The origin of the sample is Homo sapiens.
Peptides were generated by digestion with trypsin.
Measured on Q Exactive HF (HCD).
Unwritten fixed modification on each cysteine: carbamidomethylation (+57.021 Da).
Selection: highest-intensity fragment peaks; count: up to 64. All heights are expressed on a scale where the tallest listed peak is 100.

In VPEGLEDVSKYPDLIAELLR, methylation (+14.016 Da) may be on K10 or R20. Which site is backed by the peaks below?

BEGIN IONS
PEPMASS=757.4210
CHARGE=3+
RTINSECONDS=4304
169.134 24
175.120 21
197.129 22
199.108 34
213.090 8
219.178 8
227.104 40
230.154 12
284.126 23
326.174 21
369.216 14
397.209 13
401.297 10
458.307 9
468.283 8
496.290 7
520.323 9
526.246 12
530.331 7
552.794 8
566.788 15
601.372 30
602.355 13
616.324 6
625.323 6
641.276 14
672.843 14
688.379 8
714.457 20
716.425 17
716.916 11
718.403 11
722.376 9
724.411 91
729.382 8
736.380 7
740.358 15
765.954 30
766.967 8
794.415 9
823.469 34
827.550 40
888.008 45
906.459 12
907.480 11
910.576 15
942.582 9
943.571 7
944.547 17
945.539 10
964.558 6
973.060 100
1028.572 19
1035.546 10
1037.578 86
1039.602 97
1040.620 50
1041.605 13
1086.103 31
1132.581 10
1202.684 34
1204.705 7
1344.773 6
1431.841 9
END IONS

Putting the modification on K10 matches y(7) at 827.550, y(9) at 1039.602 and y(10) at 1202.684; putting it on R20 does not. It sits on K10: VPEGLEDVSK[Methyl]YPDLIAELLR.

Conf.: 90%
Peak assignments: a(2) = 169.134; y(1) = 175.120; b(2) = 197.129; internal PE-CO = 199.108; internal PD = 213.090; internal PE = 227.104; internal SK[Methyl] = 230.154; internal PEG = 284.126; b(3) = 326.174; internal PEGL = 397.209; y(3) = 401.297; a(5) = 468.283; b(5) = 496.290; y(9)^2+ = 520.323; y(4) = 530.331; y(5) = 601.372; b(11)^2+ = 616.324; b(6) = 625.323; y(6) = 714.457; y(12)^2+ = 716.425; b(7) = 740.358; y(13)^2+ = 765.954; y(14)^2+ = 823.469; y(7) = 827.550; y(15)^2+ = 888.008; y(8) = 942.582; y(16)^2+ = 944.547; y(17)^2+ = 973.060; y(18)-H2O^2+ = 1028.572; y(18)^2+ = 1037.578; y(9) = 1039.602; y(19)^2+ = 1086.103; y(10) = 1202.684; y(11) = 1344.773; y(12) = 1431.841